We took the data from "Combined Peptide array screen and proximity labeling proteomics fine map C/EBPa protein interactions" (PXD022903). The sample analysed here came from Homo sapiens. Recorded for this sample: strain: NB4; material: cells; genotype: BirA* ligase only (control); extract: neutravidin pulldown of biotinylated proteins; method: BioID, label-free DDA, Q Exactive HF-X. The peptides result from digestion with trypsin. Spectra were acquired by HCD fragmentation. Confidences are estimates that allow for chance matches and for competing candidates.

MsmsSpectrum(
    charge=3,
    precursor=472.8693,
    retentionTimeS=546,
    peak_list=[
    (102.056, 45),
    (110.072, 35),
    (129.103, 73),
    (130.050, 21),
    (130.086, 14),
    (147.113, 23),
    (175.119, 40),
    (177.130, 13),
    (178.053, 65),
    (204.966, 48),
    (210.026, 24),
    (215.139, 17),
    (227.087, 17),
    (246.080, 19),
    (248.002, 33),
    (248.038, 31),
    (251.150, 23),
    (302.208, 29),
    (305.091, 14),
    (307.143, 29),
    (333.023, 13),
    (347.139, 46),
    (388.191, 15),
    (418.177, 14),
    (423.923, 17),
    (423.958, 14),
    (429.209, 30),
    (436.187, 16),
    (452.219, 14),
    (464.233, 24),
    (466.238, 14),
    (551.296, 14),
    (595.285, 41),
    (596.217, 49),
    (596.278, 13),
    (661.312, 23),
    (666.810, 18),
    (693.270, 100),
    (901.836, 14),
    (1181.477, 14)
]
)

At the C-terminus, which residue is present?
Lysine, written K.

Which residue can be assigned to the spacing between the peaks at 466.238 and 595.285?
The distance between the peaks is 129.047, which fits the residue mass of glutamate (E), 129.043.

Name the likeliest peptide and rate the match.
- IHSQEEPC(+57.02)EC(+57.02)K | 0.99

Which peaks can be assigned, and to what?
* 102.056 = E immonium
* 110.072 = H immonium
* 129.103 = y1-H2O
* 130.086 = y1-NH3
* 147.113 = y1
* 251.150 = b2
* 307.143 = y2
* 347.139 = y5^2
* 418.177 = y3-H2O
* 436.187 = y3
* 466.238 = b4
* 595.285 = b5
* 596.217 = y4
* 693.270 = y5

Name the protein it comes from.
Zinc finger and SCAN domain-containing protein 26 (ZSCAN26, Q16670), residues 359 to 369.

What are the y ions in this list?
y1, y2, y3, y4 and y5.

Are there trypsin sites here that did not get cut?
There are none.

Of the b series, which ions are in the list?
b2, b4 and b5.